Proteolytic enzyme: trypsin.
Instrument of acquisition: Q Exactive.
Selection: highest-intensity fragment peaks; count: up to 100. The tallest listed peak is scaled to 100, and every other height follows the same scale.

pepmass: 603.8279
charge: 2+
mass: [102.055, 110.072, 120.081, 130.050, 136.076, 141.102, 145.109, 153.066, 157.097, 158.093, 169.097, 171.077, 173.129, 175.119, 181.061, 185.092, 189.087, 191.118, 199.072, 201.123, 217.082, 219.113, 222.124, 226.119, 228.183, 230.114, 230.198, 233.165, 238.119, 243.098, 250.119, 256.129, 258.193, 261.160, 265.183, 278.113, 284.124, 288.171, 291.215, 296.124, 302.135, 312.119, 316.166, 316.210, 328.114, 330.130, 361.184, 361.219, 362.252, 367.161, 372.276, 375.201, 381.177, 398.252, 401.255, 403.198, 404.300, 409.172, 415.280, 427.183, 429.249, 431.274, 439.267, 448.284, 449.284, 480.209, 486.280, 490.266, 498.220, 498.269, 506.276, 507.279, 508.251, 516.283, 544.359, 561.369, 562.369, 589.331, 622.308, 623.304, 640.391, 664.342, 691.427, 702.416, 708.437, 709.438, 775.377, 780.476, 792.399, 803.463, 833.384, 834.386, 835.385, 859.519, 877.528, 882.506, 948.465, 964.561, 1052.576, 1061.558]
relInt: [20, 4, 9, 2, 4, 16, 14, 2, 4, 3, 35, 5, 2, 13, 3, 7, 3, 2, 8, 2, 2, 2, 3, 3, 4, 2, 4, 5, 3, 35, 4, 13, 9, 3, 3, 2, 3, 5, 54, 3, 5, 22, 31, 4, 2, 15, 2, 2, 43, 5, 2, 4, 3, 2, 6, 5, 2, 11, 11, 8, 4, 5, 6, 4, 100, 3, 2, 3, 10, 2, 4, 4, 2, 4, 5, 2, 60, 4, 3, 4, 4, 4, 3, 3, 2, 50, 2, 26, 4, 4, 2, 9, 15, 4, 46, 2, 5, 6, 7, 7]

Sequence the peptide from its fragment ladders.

Given a precursor m/z of 603.8279 and a charge of 2+, the neutral mass equals 1205.641 Da.

For the y series, read from the C-terminus and start from water plus a proton (19.018):
y1 291.215: +272.197 = K(+144.10)
y2 362.252: +71.037 = A
y3 449.284: +87.032 = S
y4 562.369: +113.085 = L/I
y5 709.438: +147.069 = F
y6 780.476: +71.038 = A
y7 877.528: +97.052 = P
y8 964.561: +87.033 = S
Gap between the last y ion and the whole peptide (MH+): 242.09 = a gap that fits N + Q (order open)

b series, read from the N-terminus, starting from a proton (1.007):
b2 243.098: +242.091 = a gap that fits N + Q (order open)
b3 330.130: +87.032 = S
b4 427.183: +97.053 = P
b5 498.220: +71.037 = A

Together the steps give <gap 242.091>SPAFLSAK[+144.1021], with each open stretch written as its mass. L = Leu or Ile.

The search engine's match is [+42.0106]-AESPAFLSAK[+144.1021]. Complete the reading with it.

[+42.0106]-AE weighs 242.090, for the gap of 242.091.
Total: 1205.641 Da calculated, 1205.641 Da from the precursor.

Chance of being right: 99%
Identified fragments: 291.215 (y1 +K[+144.1021]) | 362.252 (y2 +A) | 449.284 (y3 +S) | 562.369 (y4 +L) | 709.438 (y5 +F) | 780.476 (y6 +A) | 877.528 (y7 +P) | 439.267 (y7++) | 964.561 (y8 +S) | 243.098 (b2 +[+42.0106]-AE) | 330.130 (b3 +S) | 427.183 (b4 +P) | 498.220 (b5 +A) | 431.274 (y3-H2O) | 544.359 (y4-H2O) | 691.427 (y5-H2O) | 859.519 (y7-H2O) | 312.119 (b3-H2O) | 409.172 (b4-H2O) | 480.209 (b5-H2O) | 302.135 (a3) | 141.102 (internal-PA-CO) | 157.097 (internal-SP-CO) | 169.097 (internal-PA) | 173.129 (internal-LS-CO) | 185.092 (internal-SP) | 189.087 (internal-ES-CO) | 191.118 (internal-AF-CO) | 199.072 (internal-ES-H2O) | 201.123 (internal-LS) | 217.082 (internal-ES) | 219.113 (internal-AF) | 233.165 (internal-FL-CO) | 238.119 (internal-SPA-H2O) | 256.129 (internal-SPA) | 261.160 (internal-FL) | 316.166 (internal-PAF) | 403.198 (internal-SPAF) | 429.249 (internal-PAFL) | 516.283 (internal-PAFLS) | 102.055 (E immonium) | 120.081 (F immonium) | 145.109 (cleaved tag)